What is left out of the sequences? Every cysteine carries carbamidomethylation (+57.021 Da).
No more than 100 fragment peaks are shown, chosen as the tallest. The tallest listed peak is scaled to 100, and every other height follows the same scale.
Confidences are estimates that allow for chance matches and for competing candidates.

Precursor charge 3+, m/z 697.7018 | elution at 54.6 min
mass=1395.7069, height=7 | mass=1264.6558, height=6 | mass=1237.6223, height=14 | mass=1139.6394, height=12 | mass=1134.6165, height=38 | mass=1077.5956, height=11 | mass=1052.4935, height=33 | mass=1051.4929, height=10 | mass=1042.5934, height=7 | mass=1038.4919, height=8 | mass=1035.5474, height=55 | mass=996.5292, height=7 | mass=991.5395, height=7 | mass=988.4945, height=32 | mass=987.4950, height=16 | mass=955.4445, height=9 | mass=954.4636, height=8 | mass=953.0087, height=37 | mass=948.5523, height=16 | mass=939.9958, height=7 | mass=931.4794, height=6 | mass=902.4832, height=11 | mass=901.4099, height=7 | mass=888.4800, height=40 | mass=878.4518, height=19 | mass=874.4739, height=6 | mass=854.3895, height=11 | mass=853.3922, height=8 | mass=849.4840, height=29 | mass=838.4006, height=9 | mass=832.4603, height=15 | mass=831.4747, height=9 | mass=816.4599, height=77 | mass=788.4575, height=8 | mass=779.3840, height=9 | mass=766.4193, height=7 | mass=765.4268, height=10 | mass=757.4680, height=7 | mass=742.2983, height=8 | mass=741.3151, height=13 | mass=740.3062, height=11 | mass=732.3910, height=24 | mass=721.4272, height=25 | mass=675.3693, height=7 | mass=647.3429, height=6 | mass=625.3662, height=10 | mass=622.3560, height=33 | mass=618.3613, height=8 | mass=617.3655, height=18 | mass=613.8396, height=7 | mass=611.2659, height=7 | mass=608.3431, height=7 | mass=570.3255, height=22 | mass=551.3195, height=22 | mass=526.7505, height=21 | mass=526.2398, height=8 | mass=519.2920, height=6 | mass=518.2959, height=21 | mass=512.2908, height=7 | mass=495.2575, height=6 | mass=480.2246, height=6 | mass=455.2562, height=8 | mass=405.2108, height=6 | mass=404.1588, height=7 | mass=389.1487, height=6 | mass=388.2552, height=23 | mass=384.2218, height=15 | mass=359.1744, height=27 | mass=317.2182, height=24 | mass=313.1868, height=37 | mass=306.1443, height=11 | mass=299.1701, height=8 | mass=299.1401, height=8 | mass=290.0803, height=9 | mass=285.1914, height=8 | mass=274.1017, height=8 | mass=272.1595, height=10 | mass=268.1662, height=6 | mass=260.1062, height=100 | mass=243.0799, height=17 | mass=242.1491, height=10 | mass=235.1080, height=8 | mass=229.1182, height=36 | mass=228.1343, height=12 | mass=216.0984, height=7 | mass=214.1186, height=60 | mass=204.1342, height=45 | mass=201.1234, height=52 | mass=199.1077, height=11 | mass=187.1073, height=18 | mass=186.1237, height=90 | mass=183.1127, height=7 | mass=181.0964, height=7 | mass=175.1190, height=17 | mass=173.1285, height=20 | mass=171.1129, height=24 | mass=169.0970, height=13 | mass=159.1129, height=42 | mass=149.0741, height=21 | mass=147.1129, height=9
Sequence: NVVAAGLASACEVQVAYAIGK
Estimated confidence: confident, 99%
Modifications: only the fixed ones; Elemental formula: C91H151N25O29S; Calculated monoisotopic mass: 2090.0830 Da; Cleavages seen: 16 of 20; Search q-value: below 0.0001; Species: Frankia alni; Neutral mass: 2090.084 Da; Residues whose order the peaks leave open: N1-V2, G6-L7, A8-A10
Annotation:
y1	147.1129
y2	204.1342
y3	317.2182
y3^2	159.1129
y4	388.2552
y5	551.3195
y6	622.3560
y7	721.4272
y8	849.4840
y9	948.5523
y10	1077.5956
y11	1237.6223
b2	214.1186
b3	313.1868
b4	384.2218
b5	455.2562
b7	625.3662
y2-NH3	187.1073
y8-NH3	832.4603
b6-NH3	495.2575
b7-NH3	608.3431
b9-H2O	765.4268
a2	186.1237
a3	285.1914
internal VAA	242.1491
internal LAS	272.1595
internal QVA	299.1701
internal AYA	306.1443
internal CEV	389.1487
internal VAYA	405.2108
Likely co-fragmented peptide: MQVFGVDVGGSGIK [z=2] - b2 260.1062, b3 359.1744, y6 518.2959, y7 617.3655, y8 732.3910, y10 888.4800, y11 1035.5474, y12 1134.6165

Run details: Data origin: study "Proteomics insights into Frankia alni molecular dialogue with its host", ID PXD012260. Source species: Frankia alni ACN14a. Experimental condition: strain: ACN14a. Proteins were digested with trypsin. The instrument used was Q Exactive.